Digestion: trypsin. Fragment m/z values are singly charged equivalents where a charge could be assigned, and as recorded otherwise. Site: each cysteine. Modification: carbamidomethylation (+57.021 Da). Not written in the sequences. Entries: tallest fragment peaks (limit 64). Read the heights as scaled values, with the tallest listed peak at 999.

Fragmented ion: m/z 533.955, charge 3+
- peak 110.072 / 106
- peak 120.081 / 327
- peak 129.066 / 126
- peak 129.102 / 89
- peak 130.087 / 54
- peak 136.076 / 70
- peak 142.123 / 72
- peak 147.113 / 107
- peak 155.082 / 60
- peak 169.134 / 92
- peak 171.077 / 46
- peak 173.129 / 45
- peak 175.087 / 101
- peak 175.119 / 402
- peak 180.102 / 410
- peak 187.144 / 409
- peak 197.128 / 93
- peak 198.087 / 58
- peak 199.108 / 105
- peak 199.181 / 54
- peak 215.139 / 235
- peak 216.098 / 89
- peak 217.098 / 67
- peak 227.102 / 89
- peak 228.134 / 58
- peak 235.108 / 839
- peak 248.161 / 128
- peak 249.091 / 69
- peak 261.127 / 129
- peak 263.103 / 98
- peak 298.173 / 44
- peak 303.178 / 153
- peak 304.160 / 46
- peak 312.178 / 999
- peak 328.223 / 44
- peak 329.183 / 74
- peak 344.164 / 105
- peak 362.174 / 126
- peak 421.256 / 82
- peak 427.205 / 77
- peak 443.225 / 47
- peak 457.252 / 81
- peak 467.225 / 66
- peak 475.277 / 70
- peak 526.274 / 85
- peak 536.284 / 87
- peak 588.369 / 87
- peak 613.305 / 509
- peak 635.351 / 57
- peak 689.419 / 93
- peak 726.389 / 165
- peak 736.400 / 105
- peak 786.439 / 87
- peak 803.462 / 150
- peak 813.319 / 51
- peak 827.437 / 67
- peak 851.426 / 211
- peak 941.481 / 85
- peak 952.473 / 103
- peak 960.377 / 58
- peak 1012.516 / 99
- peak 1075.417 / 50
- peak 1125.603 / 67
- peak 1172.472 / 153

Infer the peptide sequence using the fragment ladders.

Neutral precursor mass: 1598.843 Da, from m/z 533.955 at charge 3+.

Series: y; read from: C-terminus; start: water plus a proton (19.018):
y1 175.119: +156.101 = R
y2 312.178: +137.059 = H
y3 427.205: +115.027 = D
y4 526.274: +99.069 = V
y5 613.305: +87.031 = S
y6 726.389: +113.084 = L/I
y7 827.437: +101.048 = T
y8 941.481: +114.044 = N
y9 1012.516: +71.035 = A
y10 1125.603: +113.087 = L/I
MH+ exceeds the last y ion by 474.25, corresponding to a gap, not read here

We read the b series from the N-terminus, starting from a proton (1.007):
b2 261.127: +260.120 = maybe L/I + M(+15.99), or P + Y; order not shown
b3 362.174: +101.047 = T

b 362.174 plus y 1125.603 differs from the neutral mass plus two protons by 113.08 = L/I

Partial sequence: [260.120]TLLANTLSVDHR. L = Leu or Ile.

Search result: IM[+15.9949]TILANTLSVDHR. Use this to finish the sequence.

260.120 Da is IM[+15.9949], whose residues add up to 260.119.
Whole peptide: calculated 1598.845 Da, measured 1598.843.

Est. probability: 99%
Interpreted peaks:
y1 +R 175.119
y2 +H 312.178
y3 +D 427.205
y4 +V 526.274
y5 +S 613.305
y6 +L 726.389
y7 +T 827.437
y8 +N 941.481
y9 +A 1012.516
y10 +L 1125.603
b2 +IM[+15.9949] 261.127
b3 +T 362.174
b2-CH4SO 197.128
b3-H2O 344.164
b4-H2O 457.252
internal TIL 328.223
internal NTL 329.183
imm. H 110.072